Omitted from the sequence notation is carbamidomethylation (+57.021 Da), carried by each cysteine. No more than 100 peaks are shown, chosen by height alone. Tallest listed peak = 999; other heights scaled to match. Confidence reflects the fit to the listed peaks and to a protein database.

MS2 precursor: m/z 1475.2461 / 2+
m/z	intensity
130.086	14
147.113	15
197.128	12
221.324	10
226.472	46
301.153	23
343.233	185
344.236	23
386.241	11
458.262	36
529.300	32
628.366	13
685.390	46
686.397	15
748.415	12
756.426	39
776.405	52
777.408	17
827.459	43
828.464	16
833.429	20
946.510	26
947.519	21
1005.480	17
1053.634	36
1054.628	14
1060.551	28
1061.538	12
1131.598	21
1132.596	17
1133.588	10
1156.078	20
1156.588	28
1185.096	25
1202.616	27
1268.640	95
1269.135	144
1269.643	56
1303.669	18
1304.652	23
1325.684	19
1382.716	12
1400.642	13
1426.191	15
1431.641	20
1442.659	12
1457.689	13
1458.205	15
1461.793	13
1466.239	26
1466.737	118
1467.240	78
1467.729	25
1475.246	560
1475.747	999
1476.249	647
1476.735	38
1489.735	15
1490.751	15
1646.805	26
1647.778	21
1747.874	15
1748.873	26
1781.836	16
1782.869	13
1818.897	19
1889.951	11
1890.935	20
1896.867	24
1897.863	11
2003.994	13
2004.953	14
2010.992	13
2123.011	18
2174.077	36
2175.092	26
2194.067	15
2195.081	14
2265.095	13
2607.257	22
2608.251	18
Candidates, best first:
#1 VSNLPAGHGLNAATGEYEDLLAAGVADPVK | confident, 99%
Molecular formula: C129H205N35O44
Theoretical neutral mass: 2948.4880 Da
Error: -3.5 ppm
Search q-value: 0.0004
Observed mass: 2948.478 Da
Peak assignments: 147.113 = y1 +K | 343.233 = y3 +PV | 458.262 = y4 +D | 529.300 = y5 +A | 628.366 = y6 +V | 685.390 = y7 +G | 756.426 = y8 +A | 827.459 = y9 +A | 1053.634 = y11 +LL | 1646.805 = y16 | 1747.874 = y17 +T | 1818.897 = y18 +A | 1889.951 = y19 +A | 2003.994 = y20 +N | 2174.077 = y22 +GL | 1156.078 = y23^2 +H | 1268.640 = y26^2 +PAG | 301.153 = b3 +VSN | 776.405 = b8 | 833.429 = b9 +G | 946.510 = b10 +L | 1060.551 = b11 +N | 1131.598 = b12 +A | 1202.616 = b13 +A | 1303.669 = b14 +T | 1489.735 = b16 +GE | 1781.836 = b18 +YE | 1896.867 = b19 +D | 1005.480 = b20^2 +L | 2123.011 = b21 +L | 2194.067 = b22 +A | 2265.095 = b23 +A | 2607.257 = b27 | 130.086 = y1-NH3 | 1466.239 = prec-H2O^2 | 1466.737 = prec-NH3^2 | 1475.246 = prec^2 | 197.128 = int PV | 344.236 = y3+i | 686.397 = y7+i | 777.408 = b8+i | 828.464 = y9+i | 947.519 = b10+i | 1054.628 = y11+i | 1132.596 = b12+i | 1156.588 = y23^2+i | 1269.135 = y26^2+i | 1269.643 = y26^2+2i | 1467.240 = prec-NH3^2+i | 1467.729 = prec-NH3^2+2i | 1475.747 = prec^2+i | 1476.249 = prec^2+2i | 1748.873 = y17+i | 1897.863 = b19+i | 2175.092 = y22+i | 2195.081 = b22+i | 2608.251 = b27+i

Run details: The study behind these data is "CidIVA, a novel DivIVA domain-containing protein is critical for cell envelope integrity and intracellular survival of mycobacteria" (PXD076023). Recorded for this sample: organism: Mycobacterium smegmatis; material: cell lysate immunoprecipitate; treatment: anti-FLAG pull-down; time: 12 h growth. Proteins were digested with trypsin. Fragmentation by HCD; spectra measured on orbitrap.